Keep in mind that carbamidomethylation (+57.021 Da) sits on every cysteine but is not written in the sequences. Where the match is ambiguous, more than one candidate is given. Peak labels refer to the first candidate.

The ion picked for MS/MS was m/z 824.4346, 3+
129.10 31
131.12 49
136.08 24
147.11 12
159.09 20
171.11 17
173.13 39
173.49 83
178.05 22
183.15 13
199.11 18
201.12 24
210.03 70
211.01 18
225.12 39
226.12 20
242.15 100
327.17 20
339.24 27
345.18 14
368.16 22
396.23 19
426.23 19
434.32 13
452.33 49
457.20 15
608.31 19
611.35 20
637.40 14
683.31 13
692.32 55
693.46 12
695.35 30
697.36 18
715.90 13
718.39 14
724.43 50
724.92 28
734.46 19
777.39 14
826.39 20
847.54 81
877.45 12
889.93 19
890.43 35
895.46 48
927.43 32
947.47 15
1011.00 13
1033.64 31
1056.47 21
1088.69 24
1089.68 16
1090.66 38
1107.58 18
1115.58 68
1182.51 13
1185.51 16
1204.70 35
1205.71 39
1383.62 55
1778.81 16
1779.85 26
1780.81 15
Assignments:
y_1-H2O	129.10
y_1	147.11
b_2-NH3	225.12
b_2	242.15
PLK internal	339.24
LPQG internal	396.23
PLKL internal	452.33
PTEE internal	457.20
y_5	608.31
y_12-H2O^2+	683.31
y_12^2+	692.32
b_6	693.46
y_6	695.35
y_7	826.39
y_16^2+	889.93
y_16^2+ iso1	890.43
y_8	927.43
y_9	1056.47
b_10	1088.69
y_20^2+	1115.58
y_10	1185.51
y_12	1383.62
y_16	1778.81
Peptide: IQPLKLPQGLPTEETMSSTCLK
Posterior probability: 90%
Molecular formula: C107H183N27O35S2
Monoisotopic mass: 2470.2811 Da
Mass error: +0.3 ppm
Matched intensity: 40%
Backbone bonds with an ion: 10 of 21
Stretches of unproven order: I1-Q2, P3-L6, P7-L10, P11-T12, S18-L21
Likely interfering peptide: TVSGVNGPLVILDHVK (2+), giving b_2 201.12, b_4 345.18, y_9 1033.64, y_10 1090.66, y_11 1204.70

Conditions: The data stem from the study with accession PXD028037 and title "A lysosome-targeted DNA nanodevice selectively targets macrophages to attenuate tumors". Sample species: Mus musculus. Enzymatic digestion was performed using trypsin. Spectra were recorded on Orbitrap Fusion Lumos using HCD fragmentation.